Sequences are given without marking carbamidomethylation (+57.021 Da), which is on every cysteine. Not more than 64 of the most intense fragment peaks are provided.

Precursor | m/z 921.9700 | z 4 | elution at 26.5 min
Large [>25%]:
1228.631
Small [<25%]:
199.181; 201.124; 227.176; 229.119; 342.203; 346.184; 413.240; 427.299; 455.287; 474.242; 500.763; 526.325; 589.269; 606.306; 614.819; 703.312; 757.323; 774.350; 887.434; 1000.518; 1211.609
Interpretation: [+42.0106]-RGPAIGIDLGTTYSCVGVFQHGKVEIIANDQGNR (60%)
Observed mass: 3683.851 Da
Peak labels: 1228.63 y11, 774.35 y7, 229.12 internal-ID, 887.43 y8, 614.82 y11^2, 342.20 internal-IDL, 703.31 y6, 1000.52 y9, 474.24 y4, 201.12 internal-ID-CO, 500.76 y9^2, 455.29 internal-VEII, 589.27 y5, 606.31 y11-NH3^2, 199.18 internal-II-CO, 346.18 y3, 757.32 y7-NH3, 1211.61 y11-NH3, 227.18 internal-II

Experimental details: Material from Homo sapiens was analysed. Tandem mass spectra were obtained by HCD.